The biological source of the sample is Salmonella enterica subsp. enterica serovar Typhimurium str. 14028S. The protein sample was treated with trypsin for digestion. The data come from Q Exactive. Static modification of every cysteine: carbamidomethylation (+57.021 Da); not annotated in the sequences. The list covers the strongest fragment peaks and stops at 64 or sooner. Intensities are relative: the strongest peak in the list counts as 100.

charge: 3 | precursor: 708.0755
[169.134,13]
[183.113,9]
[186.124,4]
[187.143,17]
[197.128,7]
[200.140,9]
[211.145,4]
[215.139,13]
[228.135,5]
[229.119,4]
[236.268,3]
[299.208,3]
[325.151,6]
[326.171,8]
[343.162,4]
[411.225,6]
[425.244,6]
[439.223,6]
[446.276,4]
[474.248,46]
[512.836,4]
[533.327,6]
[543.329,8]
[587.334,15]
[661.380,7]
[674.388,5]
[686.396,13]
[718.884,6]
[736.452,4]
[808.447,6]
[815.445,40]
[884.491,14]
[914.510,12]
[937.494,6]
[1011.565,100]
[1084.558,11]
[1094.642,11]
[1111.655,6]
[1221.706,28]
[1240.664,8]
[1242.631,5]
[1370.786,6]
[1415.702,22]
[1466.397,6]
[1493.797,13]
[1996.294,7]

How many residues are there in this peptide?
Peptide length = 19 residues.

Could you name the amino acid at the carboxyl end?
R = arginine.

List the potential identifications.
QVDILGKFPLPVEVIPMAR [99%]

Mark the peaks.
169.134 = int(PV-CO), 186.124 = int(GK), 197.128 = int(PV), 200.140 = a2, 211.145 = int(PL), 228.135 = b2, 229.119 = y4-NH3 2+, 299.208 = int(LGK), 325.151 = b3-H2O, 326.171 = int(PVE), 343.162 = b3, 439.223 = b4-NH3, 446.276 = int(LGKF), 474.248 = y4, 587.334 = y5, 686.396 = y6, 815.445 = y7, 884.491 = b8-NH3, 914.510 = y8, 1011.565 = y9, 1094.642 = b10-NH3, 1111.655 = b10, 1221.706 = y11

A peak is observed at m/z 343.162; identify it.
The ion at m/z 343.162 is b3, corresponding to the first 3 residues (QVD), charge 1+.

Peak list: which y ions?
y4, y5, y6, y7, y8, y9 and y11.